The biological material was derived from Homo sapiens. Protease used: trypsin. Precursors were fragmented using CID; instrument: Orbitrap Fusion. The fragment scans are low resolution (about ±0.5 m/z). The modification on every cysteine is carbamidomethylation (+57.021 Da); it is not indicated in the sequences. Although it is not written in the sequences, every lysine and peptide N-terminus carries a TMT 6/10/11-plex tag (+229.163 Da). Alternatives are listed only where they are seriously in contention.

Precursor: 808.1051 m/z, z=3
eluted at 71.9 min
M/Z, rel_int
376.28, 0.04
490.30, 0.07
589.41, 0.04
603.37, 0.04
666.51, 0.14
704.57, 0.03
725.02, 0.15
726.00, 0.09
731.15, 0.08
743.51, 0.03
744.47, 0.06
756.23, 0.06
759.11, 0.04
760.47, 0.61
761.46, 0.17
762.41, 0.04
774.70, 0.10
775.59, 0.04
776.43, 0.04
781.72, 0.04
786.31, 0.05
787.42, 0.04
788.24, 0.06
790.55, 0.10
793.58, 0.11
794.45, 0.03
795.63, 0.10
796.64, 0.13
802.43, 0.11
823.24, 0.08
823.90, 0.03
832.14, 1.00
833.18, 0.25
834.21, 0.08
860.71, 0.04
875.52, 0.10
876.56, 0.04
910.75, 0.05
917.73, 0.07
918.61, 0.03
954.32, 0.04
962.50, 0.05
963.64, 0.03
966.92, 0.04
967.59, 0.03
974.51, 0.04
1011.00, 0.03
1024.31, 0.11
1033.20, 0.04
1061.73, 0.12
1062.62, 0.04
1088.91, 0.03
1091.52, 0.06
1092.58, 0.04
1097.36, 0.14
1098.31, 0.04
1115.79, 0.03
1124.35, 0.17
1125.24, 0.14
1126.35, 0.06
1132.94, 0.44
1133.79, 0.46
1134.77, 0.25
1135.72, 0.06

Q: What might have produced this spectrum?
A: ATNSTEEEKVDGNVNK
Match confidence: 0.99
Alternatives: none found

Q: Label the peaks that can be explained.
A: y1+ 376.28, y2+ 490.30, y3+ 589.41, b4+ 603.37, y8++ 666.51, b5+ 704.57, b9++ 725.02, y9++ 731.15, y5+ 760.47, y5+ iso1 761.46, b10++ 774.70, y10++ 795.63, precursor-H2O+++ 802.43, b11-H2O++ 823.24, b11++ 832.14, y6+ 875.52, y6+ iso1 876.56, y12++ 910.75, b13++ 917.73, b7+ 962.50, b7+ iso1 963.64, y7+ 974.51, b15++ 1024.31, y15++ 1061.73, b8+ 1091.52, b8+ iso1 1092.58